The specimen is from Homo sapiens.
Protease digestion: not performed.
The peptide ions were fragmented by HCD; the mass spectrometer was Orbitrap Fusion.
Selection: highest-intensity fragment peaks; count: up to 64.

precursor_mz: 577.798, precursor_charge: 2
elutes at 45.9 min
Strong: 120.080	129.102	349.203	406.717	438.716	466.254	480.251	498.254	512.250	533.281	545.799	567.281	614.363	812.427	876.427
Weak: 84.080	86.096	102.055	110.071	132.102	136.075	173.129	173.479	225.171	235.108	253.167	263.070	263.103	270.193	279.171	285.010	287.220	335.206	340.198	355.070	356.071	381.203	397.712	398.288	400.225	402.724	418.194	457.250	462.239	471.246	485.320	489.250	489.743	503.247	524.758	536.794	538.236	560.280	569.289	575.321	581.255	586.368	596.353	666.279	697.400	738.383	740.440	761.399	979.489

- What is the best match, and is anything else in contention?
  RLKSEM(ox)DFL 99%

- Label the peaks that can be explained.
  132.102 is y1, 279.171 is y2, 270.193 is b2, 398.288 is b3, 485.320 is b4, 614.363 is b5, 761.399 is b6, 381.203 is b6++, 876.427 is b7, 438.716 is b7++, 512.250 is b8++, 253.167 is b2-NH3, 596.353 is b5-H2O, 697.400 is b6-CH4SO, 812.427 is b7-CH4SO, 503.247 is b8-H2O++, 586.368 is a5, 545.799 is parent-CH4SO++, 569.289 is parent-NH3++, 84.080 is immonium K-NH3, 86.096 is immonium L/I, 102.055 is immonium E, 120.080 is immonium F
Likely interfering peptide: KVFAEYPGSSA, charge 2, m/z 578.29; its peaks: 418.194 is y5, 575.321 is b5, 581.255 is y6, 738.383 is b6, 979.489 is b9